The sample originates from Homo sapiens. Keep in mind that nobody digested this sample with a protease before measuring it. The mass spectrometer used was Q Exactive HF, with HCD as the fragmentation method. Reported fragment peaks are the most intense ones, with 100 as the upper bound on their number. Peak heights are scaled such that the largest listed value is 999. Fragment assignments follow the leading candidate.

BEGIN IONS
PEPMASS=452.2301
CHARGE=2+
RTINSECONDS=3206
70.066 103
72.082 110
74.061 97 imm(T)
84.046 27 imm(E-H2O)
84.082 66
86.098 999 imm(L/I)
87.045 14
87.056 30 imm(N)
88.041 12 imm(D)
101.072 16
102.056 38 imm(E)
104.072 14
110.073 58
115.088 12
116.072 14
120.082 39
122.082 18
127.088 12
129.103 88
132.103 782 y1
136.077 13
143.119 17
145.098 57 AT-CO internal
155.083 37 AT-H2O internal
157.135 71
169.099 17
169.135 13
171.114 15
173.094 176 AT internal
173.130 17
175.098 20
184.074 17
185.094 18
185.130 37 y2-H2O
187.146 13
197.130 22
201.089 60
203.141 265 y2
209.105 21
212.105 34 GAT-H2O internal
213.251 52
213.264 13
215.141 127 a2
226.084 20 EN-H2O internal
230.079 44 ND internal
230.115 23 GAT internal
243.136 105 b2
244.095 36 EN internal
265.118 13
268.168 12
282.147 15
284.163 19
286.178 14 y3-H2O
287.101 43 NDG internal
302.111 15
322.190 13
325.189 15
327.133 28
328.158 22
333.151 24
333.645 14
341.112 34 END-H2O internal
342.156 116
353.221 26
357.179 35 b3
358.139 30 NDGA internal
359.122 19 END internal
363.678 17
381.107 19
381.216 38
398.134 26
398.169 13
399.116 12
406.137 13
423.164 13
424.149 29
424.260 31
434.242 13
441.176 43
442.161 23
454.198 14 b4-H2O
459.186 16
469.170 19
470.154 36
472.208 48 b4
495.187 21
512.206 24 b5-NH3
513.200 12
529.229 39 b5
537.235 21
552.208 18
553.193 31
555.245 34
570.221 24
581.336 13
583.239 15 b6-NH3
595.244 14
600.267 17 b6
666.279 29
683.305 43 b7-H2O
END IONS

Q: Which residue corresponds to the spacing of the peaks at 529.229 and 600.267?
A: Here the gap is 71.038, a match for alanine (A) with its residue mass of 71.037.

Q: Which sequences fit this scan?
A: LENDGATAL
Conf.: confident, 99%
Not ruled out: n/a

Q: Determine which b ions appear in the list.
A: b2, b3, b4, b5 and b6.

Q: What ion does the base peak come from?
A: m/z 86.098 is identified as imm(L/I), representing the immonium ion of leucine or isoleucine.

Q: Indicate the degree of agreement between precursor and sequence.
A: Error in ppm: +12.3 (calculated m/z 452.2245).